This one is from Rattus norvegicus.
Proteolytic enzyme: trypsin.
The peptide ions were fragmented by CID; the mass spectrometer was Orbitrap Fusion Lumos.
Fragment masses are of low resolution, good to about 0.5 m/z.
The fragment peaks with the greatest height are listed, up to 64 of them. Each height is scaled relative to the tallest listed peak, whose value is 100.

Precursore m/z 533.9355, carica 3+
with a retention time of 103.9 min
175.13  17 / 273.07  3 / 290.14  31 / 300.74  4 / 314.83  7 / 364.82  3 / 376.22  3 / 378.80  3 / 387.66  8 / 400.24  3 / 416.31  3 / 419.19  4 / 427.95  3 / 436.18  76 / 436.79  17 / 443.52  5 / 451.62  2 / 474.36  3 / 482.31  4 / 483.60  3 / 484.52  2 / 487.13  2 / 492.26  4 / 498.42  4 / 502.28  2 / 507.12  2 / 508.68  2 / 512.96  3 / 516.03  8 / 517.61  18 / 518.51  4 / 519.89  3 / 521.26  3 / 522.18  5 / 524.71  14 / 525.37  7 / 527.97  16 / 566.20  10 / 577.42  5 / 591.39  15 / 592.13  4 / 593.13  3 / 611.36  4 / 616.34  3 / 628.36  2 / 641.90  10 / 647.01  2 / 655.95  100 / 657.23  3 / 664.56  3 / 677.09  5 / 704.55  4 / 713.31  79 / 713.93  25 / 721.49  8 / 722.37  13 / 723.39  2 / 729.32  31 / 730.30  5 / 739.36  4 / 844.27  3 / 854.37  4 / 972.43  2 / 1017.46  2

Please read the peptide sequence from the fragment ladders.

From precursor m/z 533.9355 and charge 3+, the neutral mass comes to 1598.785 Da.

y ladder, starting at 19.018 for water plus a proton, read from the C-terminus:
y1 175.13: +156.11 = R
y2 290.14: +115.01 = D
y3 419.19: +129.05 = E
y4 566.20: +147.01 = F
y5 729.32: +163.12 = Y
y6 844.27: +114.95 = D
y7 972.43: +128.16 = Q
Last y -> MH+ (whole peptide): 627.36 = an open gap

Result: [gap 627.36]QDYFEDR, incomplete where a mass is shown.

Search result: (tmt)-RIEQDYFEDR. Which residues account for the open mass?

627.36 Da is (tmt)-RIE, whose residues add up to 627.391.
The peptide's calculated mass is 1598.789 Da.

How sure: 99%
Labelled peaks: 655.95 = b8++, 713.31 = b9++, 436.18 = b5++, 729.32 = y5+, 290.14 = y2+, 517.61 = b6++, 175.13 = y1+, 527.97 = precursor-H2O+++, 591.39 = b7++, 566.20 = y4+, 730.30 = y5+ isotope, 611.36 = b3-NH3+, 482.31 = b2-NH3+, 419.19 = y3+, 844.27 = y6+, 972.43 = y7+, 628.36 = b3+